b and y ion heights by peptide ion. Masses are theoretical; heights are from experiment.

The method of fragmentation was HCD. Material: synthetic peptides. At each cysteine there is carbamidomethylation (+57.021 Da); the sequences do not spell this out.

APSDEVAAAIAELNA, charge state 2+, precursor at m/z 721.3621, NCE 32
MZ 169.097, abundance 6, ann b2+
MZ 204.098, abundance 51, ann y2+
MZ 317.182, abundance 17, ann y3+
MZ 500.199, abundance 9, ann b5+
MZ 599.267, abundance 39, ann b6+
MZ 670.304, abundance 33, ann b7+
MZ 741.341, abundance 61, ann b8+
MZ 812.378, abundance 100, ann b9+
MZ 925.463, abundance 50, ann b10+
MZ 996.500, abundance 24, ann b11+
MZ 1125.542, abundance 24, ann b12+
MZ 1238.626, abundance 16, ann b13+

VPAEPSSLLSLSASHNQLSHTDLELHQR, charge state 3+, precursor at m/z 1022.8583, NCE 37
MZ 175.119, abundance 84, ann y1+
MZ 197.128, abundance 99, ann b2+
MZ 268.166, abundance 67, ann b3+
MZ 303.178, abundance 26, ann y2+
MZ 397.208, abundance 66, ann b4+
MZ 440.236, abundance 42, ann y3+
MZ 553.320, abundance 70, ann y4+
MZ 581.293, abundance 10, ann b6+
MZ 682.363, abundance 24, ann y5+
MZ 781.409, abundance 15, ann b8+
MZ 795.447, abundance 100, ann y6+
MZ 795.903, abundance 11, ann y13++
MZ 795.910, abundance 11, ann b16++
MZ 864.432, abundance 28, ann y14++
MZ 907.948, abundance 15, ann y15++
MZ 910.474, abundance 42, ann y7+
MZ 943.467, abundance 15, ann y16++
MZ 986.983, abundance 12, ann y17++
MZ 1011.522, abundance 44, ann y8+
MZ 1043.525, abundance 13, ann y18++
MZ 1079.050, abundance 20, ann b21++
MZ 1087.041, abundance 26, ann y19++
MZ 1143.583, abundance 11, ann y20++
MZ 1148.581, abundance 50, ann y9+
MZ 1235.613, abundance 66, ann y10+
MZ 1335.683, abundance 12, ann y24++
MZ 1348.697, abundance 27, ann y11+
MZ 1476.755, abundance 17, ann y12+
MZ 1476.769, abundance 17, ann b15+
MZ 1590.798, abundance 22, ann y13+
MZ 1590.812, abundance 22, ann b16+
MZ 1727.857, abundance 8, ann y14+
MZ 1814.889, abundance 12, ann y15+

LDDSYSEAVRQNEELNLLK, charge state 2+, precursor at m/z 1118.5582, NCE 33
MZ 147.113, abundance 87, ann y1+
MZ 229.118, abundance 20, ann b2+
MZ 260.197, abundance 100, ann y2+
MZ 344.145, abundance 28, ann b3+
MZ 373.281, abundance 54, ann y3+
MZ 431.177, abundance 27, ann b4+
MZ 487.324, abundance 52, ann y4+
MZ 594.241, abundance 12, ann b5+
MZ 600.408, abundance 34, ann y5+
MZ 681.273, abundance 3, ann b6+
MZ 713.904, abundance 4, ann y12++
MZ 729.451, abundance 19, ann y6+
MZ 754.337, abundance 22, ann b13++
MZ 818.858, abundance 67, ann b14++
MZ 821.942, abundance 14, ann y14++
MZ 858.493, abundance 4, ann y7+
MZ 875.400, abundance 21, ann b15++
MZ 881.352, abundance 16, ann b8+
MZ 932.421, abundance 34, ann b16++
MZ 946.989, abundance 55, ann y16++
MZ 980.421, abundance 24, ann b9+
MZ 988.963, abundance 51, ann b17++
MZ 1004.503, abundance 59, ann y17++
MZ 1136.522, abundance 32, ann b10+
MZ 1256.696, abundance 16, ann y10+
MZ 1264.580, abundance 12, ann b11+
MZ 1355.764, abundance 5, ann y11+
MZ 1378.623, abundance 14, ann b12+
MZ 1426.801, abundance 9, ann y12+
MZ 1507.666, abundance 15, ann b13+
MZ 1555.844, abundance 4, ann y13+
MZ 1636.708, abundance 26, ann b14+
MZ 1749.793, abundance 16, ann b15+
MZ 1863.836, abundance 10, ann b16+

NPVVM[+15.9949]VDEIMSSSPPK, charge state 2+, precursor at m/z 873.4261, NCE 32
MZ 147.113, abundance 3, ann y1+
MZ 212.103, abundance 38, ann b2+
MZ 244.166, abundance 19, ann y2+
MZ 311.171, abundance 78, ann b3+
MZ 341.218, abundance 100, ann y3+
MZ 410.240, abundance 19, ann b4+
MZ 428.250, abundance 13, ann y4+
MZ 515.282, abundance 7, ann y5+
MZ 557.275, abundance 8, ann b5+
MZ 602.314, abundance 15, ann y6+
MZ 656.344, abundance 6, ann b6+
MZ 718.344, abundance 3, ann y13++
MZ 733.355, abundance 16, ann y7+
MZ 816.405, abundance 15, ann y15++
MZ 846.439, abundance 10, ann y8+
MZ 900.413, abundance 4, ann b8+
MZ 975.482, abundance 13, ann y9+
MZ 1013.497, abundance 7, ann b9+
MZ 1090.509, abundance 27, ann y10+
MZ 1189.577, abundance 28, ann y11+
MZ 1318.602, abundance 2, ann b12+
MZ 1336.612, abundance 25, ann y12+
MZ 1435.681, abundance 27, ann y13+
MZ 1534.749, abundance 3, ann y14+

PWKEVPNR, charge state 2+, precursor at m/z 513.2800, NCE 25
MZ 175.119, abundance 5, ann y1+
MZ 284.139, abundance 71, ann b2+
MZ 371.714, abundance 11, ann y6++
MZ 386.215, abundance 25, ann y3+
MZ 412.234, abundance 13, ann b3+
MZ 464.754, abundance 45, ann y7++
MZ 485.283, abundance 23, ann y4+
MZ 541.277, abundance 10, ann b4+
MZ 614.326, abundance 60, ann y5+
MZ 640.345, abundance 11, ann b5+
MZ 742.421, abundance 100, ann y6+
MZ 851.441, abundance 1, ann b7+
MZ 928.500, abundance 14, ann y7+

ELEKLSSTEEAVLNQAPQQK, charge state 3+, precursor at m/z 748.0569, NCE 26
MZ 147.113, abundance 9, ann y1+
MZ 243.134, abundance 6, ann b2+
MZ 275.171, abundance 8, ann y2+
MZ 350.193, abundance 1, ann y6++
MZ 372.177, abundance 2, ann b3+
MZ 403.230, abundance 2, ann y3+
MZ 407.214, abundance 2, ann y7++
MZ 463.756, abundance 7, ann y8++
MZ 500.283, abundance 100, ann y4+
MZ 509.259, abundance 2, ann b9++
MZ 513.291, abundance 4, ann y9++
MZ 571.320, abundance 39, ann y5+
MZ 573.780, abundance 30, ann b10++
MZ 609.298, abundance 44, ann b11++
MZ 613.356, abundance 4, ann b5+
MZ 658.833, abundance 15, ann b12++
MZ 699.378, abundance 13, ann y6+
MZ 700.388, abundance 9, ann b6+
MZ 715.375, abundance 7, ann b13++
MZ 771.892, abundance 2, ann y14++
MZ 772.396, abundance 6, ann b14++
MZ 787.420, abundance 2, ann b7+
MZ 813.421, abundance 56, ann y7+
MZ 836.425, abundance 14, ann b15++
MZ 871.944, abundance 17, ann b16++
MZ 871.950, abundance 17, ann y16++
MZ 888.467, abundance 8, ann b8+
MZ 926.505, abundance 43, ann y8+
MZ 984.500, abundance 5, ann b18++
MZ 1017.510, abundance 5, ann b9+
MZ 1025.574, abundance 10, ann y9+
MZ 1146.552, abundance 5, ann b10+
MZ 1217.590, abundance 27, ann b11+
MZ 1316.658, abundance 17, ann b12+
MZ 1429.742, abundance 2, ann b13+

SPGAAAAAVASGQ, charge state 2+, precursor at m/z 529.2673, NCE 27
MZ 147.076, abundance 100, ann y1+
MZ 185.092, abundance 3, ann b2+
MZ 204.098, abundance 76, ann y2+
MZ 242.114, abundance 3, ann b3+
MZ 291.130, abundance 49, ann y3+
MZ 313.151, abundance 5, ann b4+
MZ 362.167, abundance 30, ann y4+
MZ 455.225, abundance 10, ann b6+
MZ 461.235, abundance 9, ann y5+
MZ 526.262, abundance 17, ann b7+
MZ 532.273, abundance 4, ann y6+
MZ 597.299, abundance 44, ann b8+
MZ 603.310, abundance 3, ann y7+
MZ 674.347, abundance 1, ann y8+
MZ 696.367, abundance 52, ann b9+
MZ 745.384, abundance 2, ann y9+
MZ 767.405, abundance 28, ann b10+
MZ 854.437, abundance 7, ann b11+
MZ 911.458, abundance 5, ann b12+

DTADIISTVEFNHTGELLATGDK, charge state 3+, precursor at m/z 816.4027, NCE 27
MZ 147.113, abundance 2, ann y1+
MZ 217.082, abundance 17, ann b2+
MZ 262.140, abundance 1, ann y2+
MZ 288.119, abundance 6, ann b3+
MZ 319.161, abundance 4, ann y3+
MZ 403.146, abundance 39, ann b4+
MZ 420.209, abundance 5, ann y4+
MZ 491.246, abundance 5, ann y5+
MZ 516.230, abundance 24, ann b5+
MZ 571.296, abundance 1, ann y11++
MZ 604.330, abundance 3, ann y6+
MZ 628.318, abundance 2, ann y12++
MZ 629.314, abundance 5, ann b6+
MZ 701.852, abundance 6, ann y13++
MZ 716.346, abundance 1, ann b7+
MZ 717.414, abundance 2, ann y7+
MZ 766.373, abundance 10, ann y14++
MZ 815.907, abundance 16, ann y15++
MZ 866.431, abundance 20, ann y16++
MZ 903.478, abundance 5, ann y9+
MZ 909.947, abundance 91, ann y17++
MZ 966.489, abundance 100, ann y18++
MZ 1004.526, abundance 6, ann y10+
MZ 1023.031, abundance 24, ann y19++
MZ 1080.545, abundance 29, ann y20++
MZ 1116.063, abundance 22, ann y21++
MZ 1141.585, abundance 4, ann y11+
MZ 1255.628, abundance 4, ann y12+
MZ 1402.696, abundance 3, ann y13+
MZ 1531.739, abundance 3, ann y14+
MZ 1630.807, abundance 1, ann y15+
MZ 1731.855, abundance 1, ann y16+
MZ 1818.887, abundance 1, ann y17+

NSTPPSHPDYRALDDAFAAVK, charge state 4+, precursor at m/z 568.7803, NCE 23
MZ 147.113, abundance 2, ann y1+
MZ 202.082, abundance 14, ann b2+
MZ 246.181, abundance 1, ann y2+
MZ 268.166, abundance 1, ann y5++
MZ 303.130, abundance 3, ann b3+
MZ 317.218, abundance 1, ann y3+
MZ 388.255, abundance 1, ann y4+
MZ 400.183, abundance 1, ann b4+
MZ 517.932, abundance 5, ann y14+++
MZ 563.618, abundance 2, ann y15+++
MZ 592.629, abundance 1, ann y16+++
MZ 606.361, abundance 1, ann y6+
MZ 624.979, abundance 15, ann y17+++
MZ 657.330, abundance 100, ann y18+++
MZ 670.354, abundance 12, ann y12++
MZ 691.013, abundance 35, ann y19+++
MZ 709.336, abundance 1, ann b20+++
MZ 720.024, abundance 5, ann y20+++
MZ 721.388, abundance 1, ann y7+
MZ 776.394, abundance 4, ann y14++
MZ 888.439, abundance 1, ann y16++
MZ 936.966, abundance 3, ann y17++
MZ 985.492, abundance 1, ann y18++

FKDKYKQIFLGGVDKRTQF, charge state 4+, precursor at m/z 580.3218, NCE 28
MZ 166.086, abundance 100, ann y1+
MZ 276.171, abundance 14, ann b2+
MZ 340.198, abundance 22, ann y5++
MZ 391.198, abundance 4, ann b3+
MZ 397.711, abundance 6, ann y6++
MZ 405.729, abundance 11, ann b6++
MZ 469.758, abundance 12, ann b7++
MZ 475.756, abundance 5, ann y8++
MZ 503.612, abundance 4, ann y13+++
MZ 504.267, abundance 23, ann y9++
MZ 526.300, abundance 20, ann b8++
MZ 546.310, abundance 4, ann y14+++
MZ 551.294, abundance 5, ann y4+
MZ 560.809, abundance 18, ann y10++
MZ 599.835, abundance 10, ann b9++
MZ 634.343, abundance 50, ann y11++
MZ 643.363, abundance 12, ann y16+++
MZ 681.706, abundance 83, ann y17+++
MZ 690.885, abundance 30, ann y12++
MZ 713.398, abundance 11, ann b12++
MZ 718.400, abundance 13, ann b18+++
MZ 724.404, abundance 31, ann y18+++
MZ 754.915, abundance 13, ann y13++
MZ 794.416, abundance 11, ann y6+
MZ 818.962, abundance 7, ann y14++
MZ 820.446, abundance 11, ann b14++
MZ 1007.527, abundance 7, ann y9+

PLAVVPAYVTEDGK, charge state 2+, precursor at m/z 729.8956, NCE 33
MZ 147.113, abundance 11, ann y1+
MZ 204.134, abundance 10, ann y2+
MZ 211.144, abundance 54, ann b2+
MZ 282.181, abundance 99, ann b3+
MZ 319.161, abundance 5, ann y3+
MZ 381.250, abundance 81, ann b4+
MZ 448.204, abundance 8, ann y4+
MZ 480.318, abundance 13, ann b5+
MZ 490.240, abundance 3, ann y9++
MZ 549.251, abundance 26, ann y5+
MZ 648.320, abundance 14, ann y6+
MZ 811.383, abundance 13, ann y7+
MZ 882.420, abundance 7, ann y8+
MZ 979.473, abundance 100, ann y9+
MZ 1078.542, abundance 28, ann y10+
MZ 1177.610, abundance 11, ann y11+
MZ 1248.647, abundance 19, ann y12+
MZ 1361.731, abundance 3, ann y13+